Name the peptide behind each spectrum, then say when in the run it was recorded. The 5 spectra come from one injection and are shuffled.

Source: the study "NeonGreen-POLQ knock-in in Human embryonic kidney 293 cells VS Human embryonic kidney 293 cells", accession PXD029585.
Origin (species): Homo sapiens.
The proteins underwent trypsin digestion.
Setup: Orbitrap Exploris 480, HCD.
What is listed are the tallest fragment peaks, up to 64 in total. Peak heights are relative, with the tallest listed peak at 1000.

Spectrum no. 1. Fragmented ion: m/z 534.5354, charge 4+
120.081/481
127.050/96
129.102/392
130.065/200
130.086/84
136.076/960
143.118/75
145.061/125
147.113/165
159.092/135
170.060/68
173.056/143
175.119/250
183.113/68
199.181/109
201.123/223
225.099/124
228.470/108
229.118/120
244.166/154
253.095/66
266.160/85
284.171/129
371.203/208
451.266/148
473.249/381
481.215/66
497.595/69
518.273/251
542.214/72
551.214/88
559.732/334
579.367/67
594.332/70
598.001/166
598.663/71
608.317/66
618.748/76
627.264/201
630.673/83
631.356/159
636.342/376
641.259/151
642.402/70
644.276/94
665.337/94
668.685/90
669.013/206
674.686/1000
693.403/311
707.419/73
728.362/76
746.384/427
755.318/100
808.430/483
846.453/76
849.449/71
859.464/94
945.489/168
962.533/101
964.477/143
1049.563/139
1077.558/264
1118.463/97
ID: IDDTIRYLSLHDNKYIR, 99%
Matched peaks:
mz,ion
175.119,y1+
451.266,y3+
579.367,y4+
693.403,y5+
808.430,y6+
945.489,y7+
473.249,y7++
598.001,y14+++
636.342,y15+++
674.686,y16+++
229.118,b2+
1077.558,b9+
201.123,a2+
1049.563,a9+
225.099,HD-CO internal
253.095,HD internal
136.076,Y immonium
Retention time: 52.3 min

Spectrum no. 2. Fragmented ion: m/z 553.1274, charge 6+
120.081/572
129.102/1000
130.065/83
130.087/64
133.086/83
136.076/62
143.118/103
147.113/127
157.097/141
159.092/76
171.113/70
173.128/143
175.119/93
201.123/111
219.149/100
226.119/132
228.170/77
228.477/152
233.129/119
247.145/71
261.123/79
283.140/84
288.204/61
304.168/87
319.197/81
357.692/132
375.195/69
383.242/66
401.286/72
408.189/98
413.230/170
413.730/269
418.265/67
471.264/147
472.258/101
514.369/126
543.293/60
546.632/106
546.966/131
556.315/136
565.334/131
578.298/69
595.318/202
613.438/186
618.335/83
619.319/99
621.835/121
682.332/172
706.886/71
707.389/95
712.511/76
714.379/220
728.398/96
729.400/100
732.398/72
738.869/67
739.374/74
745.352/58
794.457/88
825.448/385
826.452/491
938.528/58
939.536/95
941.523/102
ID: VKFEDIKDWSDLVTPQGIMGIFAKPDHVK, 99%
Matched peaks:
mz,ion
147.113,y1+
383.242,y3+
595.318,y5+
794.457,y7+
941.523,y8+
471.264,y8++
556.315,y10++
621.835,y11++
706.886,y13++
546.632,y15+++
228.170,b2+
619.319,b5+
732.398,b6+
682.332,b11++
738.869,b12++
129.102,y1-H2O+
130.087,y1-NH3+
578.298,y5-NH3+
714.379,b6-H2O+
357.692,b6-H2O++
283.140,PQG internal
543.293,IKDW internal
120.081,F immonium
159.092,W immonium
546.966,y15+++ 13C
707.389,y13++ 13C
739.374,b12++ 13C
Probably mixed in: GVFVQSVLPYFVATK (3+), giving b2+ 157.097, b3+ 304.168, y3+ 319.197, y4+ 418.265, y5+ 565.334, y6+ 728.398, y7+ 825.448
Retention time: 88.1 min

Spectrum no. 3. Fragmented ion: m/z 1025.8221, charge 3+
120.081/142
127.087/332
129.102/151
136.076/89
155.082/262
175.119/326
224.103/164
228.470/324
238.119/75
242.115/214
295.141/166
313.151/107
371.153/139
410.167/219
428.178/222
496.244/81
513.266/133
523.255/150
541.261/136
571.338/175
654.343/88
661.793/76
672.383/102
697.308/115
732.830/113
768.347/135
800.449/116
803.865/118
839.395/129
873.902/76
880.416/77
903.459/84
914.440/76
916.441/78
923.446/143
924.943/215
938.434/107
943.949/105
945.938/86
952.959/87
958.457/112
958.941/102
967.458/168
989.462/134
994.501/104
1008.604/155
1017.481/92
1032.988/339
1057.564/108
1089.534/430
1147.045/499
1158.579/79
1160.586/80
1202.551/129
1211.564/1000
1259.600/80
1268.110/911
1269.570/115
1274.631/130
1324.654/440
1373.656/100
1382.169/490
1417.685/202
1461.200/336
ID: GPSADLLEDLSESRECVNCGSIQTPLWR, 99%
Matched peaks:
mz,ion
175.119,y1+
571.338,y4+
672.383,y5+
800.449,y6+
1057.564,y9+
1160.586,y10+
1274.631,y11+
924.943,y16++
989.462,y17++
1032.988,y18++
1089.534,y19++
1147.045,y20++
1211.564,y21++
1268.110,y22++
1324.654,y23++
1382.169,y24++
1417.685,y25++
1461.200,y26++
155.082,b2+
242.115,b3+
313.151,b4+
428.178,b5+
541.261,b6+
654.343,b7+
958.457,b18++
1202.551,b23++
916.441,y16-NH3++
1259.600,y22-NH3++
1373.656,y24-NH3++
224.103,b3-H2O+
295.141,b4-H2O+
410.167,b5-H2O+
523.255,b6-H2O+
880.416,b9-H2O+
127.087,a2+
513.266,a6+
Retention time: 89.3 min

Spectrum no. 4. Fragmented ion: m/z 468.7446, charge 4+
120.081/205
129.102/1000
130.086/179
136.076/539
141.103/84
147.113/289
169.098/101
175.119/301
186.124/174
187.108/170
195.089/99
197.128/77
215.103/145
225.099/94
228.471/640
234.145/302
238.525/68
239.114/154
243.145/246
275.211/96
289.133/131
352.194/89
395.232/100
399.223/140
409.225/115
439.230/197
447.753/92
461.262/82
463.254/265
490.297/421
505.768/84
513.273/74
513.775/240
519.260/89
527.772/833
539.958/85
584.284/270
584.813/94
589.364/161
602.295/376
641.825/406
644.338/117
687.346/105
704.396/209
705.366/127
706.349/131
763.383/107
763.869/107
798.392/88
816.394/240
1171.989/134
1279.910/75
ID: GGREIQRQELDENISK, 99%
Matched peaks:
mz,ion
147.113,y1+
234.145,y2+
513.273,b5+
399.223,b7++
463.254,b8++
527.772,b9++
641.825,b11++
706.349,b12++
763.383,b13++
129.102,y1-H2O+
130.086,y1-NH3+
519.260,b9-NH3++
Retention time: 28.6 min

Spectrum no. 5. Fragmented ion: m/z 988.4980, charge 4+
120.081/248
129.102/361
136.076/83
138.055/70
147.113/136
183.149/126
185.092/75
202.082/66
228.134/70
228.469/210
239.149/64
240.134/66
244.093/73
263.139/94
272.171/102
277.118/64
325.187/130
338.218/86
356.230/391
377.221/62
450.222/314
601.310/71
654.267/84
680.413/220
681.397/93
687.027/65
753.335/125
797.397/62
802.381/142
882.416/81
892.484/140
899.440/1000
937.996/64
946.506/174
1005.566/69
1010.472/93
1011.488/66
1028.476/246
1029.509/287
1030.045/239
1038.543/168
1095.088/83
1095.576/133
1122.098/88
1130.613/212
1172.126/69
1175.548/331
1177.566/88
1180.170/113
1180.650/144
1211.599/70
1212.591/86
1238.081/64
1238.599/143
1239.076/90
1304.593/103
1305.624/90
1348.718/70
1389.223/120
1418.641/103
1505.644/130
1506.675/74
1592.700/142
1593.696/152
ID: KQVPLNPDLNQTKPGNFPSLAVSSNEFEPSNSHMVK, 99%
Matched peaks:
mz,ion
147.113,y1+
377.221,y3+
601.310,y5+
802.381,y7+
899.440,y8+
450.222,y8++
1028.476,y9+
1175.548,y10+
1304.593,y11+
1418.641,y12+
1505.644,y13+
753.335,y13++
1592.700,y14+
1238.081,y23++
356.230,b3+
680.413,b6+
892.484,b8+
1005.566,b9+
1348.718,b12+
946.506,b17++
1038.543,b19++
1095.088,b20++
1130.613,b21++
129.102,y1-H2O+
882.416,y8-NH3+
1010.472,y9-H2O+
239.149,b2-H2O+
240.134,b2-NH3+
120.081,b2-H2O++
338.218,b3-H2O+
937.996,b17-NH3++
1030.045,b19-NH3++
1122.098,b21-NH3++
185.092,PS internal
202.082,SN internal
228.134,QV internal
244.093,NE internal
277.118,EF internal
325.187,QVP internal
654.267,PSNSHM internal
1593.696,y14+ 13C
Retention time: 61.3 min